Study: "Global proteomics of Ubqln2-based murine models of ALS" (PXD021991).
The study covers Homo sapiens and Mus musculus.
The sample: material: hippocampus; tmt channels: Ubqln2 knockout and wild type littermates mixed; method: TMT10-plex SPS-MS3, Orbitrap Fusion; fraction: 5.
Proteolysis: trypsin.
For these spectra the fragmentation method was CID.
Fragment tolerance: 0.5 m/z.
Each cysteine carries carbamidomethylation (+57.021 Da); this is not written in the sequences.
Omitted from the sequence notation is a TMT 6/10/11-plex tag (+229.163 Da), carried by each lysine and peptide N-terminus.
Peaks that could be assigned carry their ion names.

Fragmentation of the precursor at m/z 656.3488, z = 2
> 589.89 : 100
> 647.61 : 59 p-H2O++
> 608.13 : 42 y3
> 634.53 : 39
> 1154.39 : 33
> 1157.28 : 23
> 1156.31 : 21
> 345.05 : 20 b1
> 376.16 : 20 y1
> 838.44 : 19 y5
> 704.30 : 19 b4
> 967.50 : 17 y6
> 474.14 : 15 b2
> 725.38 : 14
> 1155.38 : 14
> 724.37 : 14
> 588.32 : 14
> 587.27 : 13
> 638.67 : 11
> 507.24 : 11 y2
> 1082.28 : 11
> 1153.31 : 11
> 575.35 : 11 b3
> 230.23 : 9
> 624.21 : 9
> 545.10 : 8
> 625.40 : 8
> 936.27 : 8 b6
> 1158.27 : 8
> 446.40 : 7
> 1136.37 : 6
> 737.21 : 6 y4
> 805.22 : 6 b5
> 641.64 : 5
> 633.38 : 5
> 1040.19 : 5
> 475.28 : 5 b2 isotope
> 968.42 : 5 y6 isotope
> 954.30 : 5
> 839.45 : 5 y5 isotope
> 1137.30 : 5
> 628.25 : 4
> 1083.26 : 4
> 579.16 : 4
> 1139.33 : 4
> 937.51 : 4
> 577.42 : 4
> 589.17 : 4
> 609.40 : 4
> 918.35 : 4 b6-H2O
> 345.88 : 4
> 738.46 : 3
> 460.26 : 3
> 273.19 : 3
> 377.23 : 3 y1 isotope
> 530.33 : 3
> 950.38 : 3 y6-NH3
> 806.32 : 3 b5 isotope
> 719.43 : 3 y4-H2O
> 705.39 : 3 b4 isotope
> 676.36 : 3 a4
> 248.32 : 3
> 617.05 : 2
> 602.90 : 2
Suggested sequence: DETETMK
Assignment confidence: 0.99
Theoretical neutral mass: 1310.6794 Da; Precursor mass error: +2.8 ppm; Share of listed intensity explained: 39%; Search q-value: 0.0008; Organism: Mus musculus; Measured neutral mass: 1310.683 Da